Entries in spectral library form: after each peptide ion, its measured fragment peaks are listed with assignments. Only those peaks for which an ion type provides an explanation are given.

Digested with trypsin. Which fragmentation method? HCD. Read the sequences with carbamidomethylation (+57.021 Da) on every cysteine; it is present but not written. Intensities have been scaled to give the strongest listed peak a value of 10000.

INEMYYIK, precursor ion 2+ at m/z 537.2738
  129.102;10000 [y1-H2O]
  130.087;3110 [y1-NH3]
  136.076;7744 [immonium Y]
  147.113;7842 [y1]
  200.140;1140 [a2]
  211.109;1034 [b2-NH3]
  228.135;2296 [b2]
  260.197;3147 [y2]
  375.134;1285 [int. NEM]
  423.261;2074 [y3]
  424.154;1141 [int. EMY]
  586.326;1556 [y4]
  717.367;1754 [y5]
  846.406;2913 [y6]
  960.443;3469 [y7]
Reliability: 99%

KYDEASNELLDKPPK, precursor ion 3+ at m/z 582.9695
  244.093;979 [int. NE]
  244.165;2029 [y2]
  279.098;787 [int. YD]
  323.209;897 [y3-H2O]
  341.219;10000 [y3]
  407.193;590 [b3]
  469.315;2322 [y4]
  607.268;1140 [b5]
  676.292;1087 [b6-H2O]
  694.307;1722 [b6]
  697.425;4539 [y6]
  791.322;1155 [b7-NH3]
  808.348;2100 [b7]
  920.369;1105 [b8-NH3]
  937.391;3420 [b8]
Reliability: 99%

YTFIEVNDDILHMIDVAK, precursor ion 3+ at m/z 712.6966
  218.151;5671 [y2]
  233.166;9942 [int. FI-CO]
  237.125;10000 [a2]
  243.135;3711 [int. IE]
  247.109;9466 [b2-H2O]
  261.159;6397 [int. FI]
  265.120;6255 [b2]
  317.218;5167 [y3]
  390.202;3459 [int. FIE]
  394.177;9291 [b3-H2O]
  432.246;4320 [y4]
  676.366;5263 [y6]
  692.350;5379 [y12^2+]
  741.893;4458 [y13^2+]
  742.395;4487 [y13^2+ M+1]
  806.400;7227 [y14^2+]
  813.434;6935 [y7]
  926.514;5746 [y8]
Reliability: 99%